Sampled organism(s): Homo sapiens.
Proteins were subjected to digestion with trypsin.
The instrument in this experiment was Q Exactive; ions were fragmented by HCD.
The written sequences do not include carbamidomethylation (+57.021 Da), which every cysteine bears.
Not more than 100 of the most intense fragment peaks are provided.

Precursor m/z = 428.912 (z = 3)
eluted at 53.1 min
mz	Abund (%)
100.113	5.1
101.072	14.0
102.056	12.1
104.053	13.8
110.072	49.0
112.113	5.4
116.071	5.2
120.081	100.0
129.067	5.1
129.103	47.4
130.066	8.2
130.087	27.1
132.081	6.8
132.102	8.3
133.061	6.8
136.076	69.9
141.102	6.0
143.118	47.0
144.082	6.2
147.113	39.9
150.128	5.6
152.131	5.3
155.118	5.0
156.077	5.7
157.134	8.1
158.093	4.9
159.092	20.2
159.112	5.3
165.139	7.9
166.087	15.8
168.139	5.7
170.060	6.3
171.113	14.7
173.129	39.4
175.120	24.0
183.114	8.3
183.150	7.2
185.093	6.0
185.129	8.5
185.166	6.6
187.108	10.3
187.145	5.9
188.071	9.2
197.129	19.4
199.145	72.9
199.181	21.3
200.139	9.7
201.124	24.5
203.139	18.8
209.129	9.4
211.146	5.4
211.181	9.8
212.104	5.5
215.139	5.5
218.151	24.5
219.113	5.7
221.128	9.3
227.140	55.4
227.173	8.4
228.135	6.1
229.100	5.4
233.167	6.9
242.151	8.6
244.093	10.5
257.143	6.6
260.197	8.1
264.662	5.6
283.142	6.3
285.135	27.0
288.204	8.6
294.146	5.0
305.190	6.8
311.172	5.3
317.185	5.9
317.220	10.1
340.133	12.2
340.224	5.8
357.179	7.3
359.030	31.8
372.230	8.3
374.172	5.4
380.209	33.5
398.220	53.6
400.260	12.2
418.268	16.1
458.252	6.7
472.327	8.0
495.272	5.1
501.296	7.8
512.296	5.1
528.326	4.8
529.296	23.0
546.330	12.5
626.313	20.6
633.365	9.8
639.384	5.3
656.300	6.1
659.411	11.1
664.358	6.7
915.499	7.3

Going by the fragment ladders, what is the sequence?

Precursor (3+) at m/z 428.912: neutral mass 1283.714 Da.

Start at 19.018 (water plus a proton) and follow the y series from the C-terminus:
y1 147.113: +128.095 = K
y2 218.151: +71.038 = A
y3 317.220: +99.069 = V
y4 418.268: +101.048 = T
y5 546.330: +128.062 = Q
y6 659.411: +113.081 = L/I
What is left from the last y ion to MH+: 625.31 = an unread stretch

b ladder, read from the N-terminal end, beginning with a proton (1.007):
b2 285.135: +284.128 = possibly F + H
b3 398.220: +113.085 = L/I
b4 495.272: +97.052 = P
b5 626.313: +131.041 = M

What the steps support is {284.128}LPMLQTVAK; they leave the rest open. Mass does not tell L from I, so L stands for either.

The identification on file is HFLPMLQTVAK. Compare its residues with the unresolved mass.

HF accounts for the 284.128 gap (calc. 284.127).
Peptide mass: 1283.706 Da (calculated).

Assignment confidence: 99%
Labelled peaks: 101.07 (imm(Q)) | 104.05 (imm(M)) | 110.07 (imm(H)) | 120.08 (imm(F)) | 129.10 (y1-H2O) | 130.09 (y1-NH3) | 147.11 (y1) | 159.11 (y3²⁺) | 200.14 (y2-H2O) | 201.12 (y2-NH3) | 218.15 (y2) | 257.14 (a2) | 264.66 (y5-H2O²⁺) | 285.14 (b2) | 317.22 (y3) | 380.21 (b3-H2O) | 398.22 (b3) | 400.26 (y4-H2O) | 418.27 (y4) | 495.27 (b4) | 529.30 (y5-NH3) | 546.33 (y5) | 626.31 (b5) | 659.41 (y6)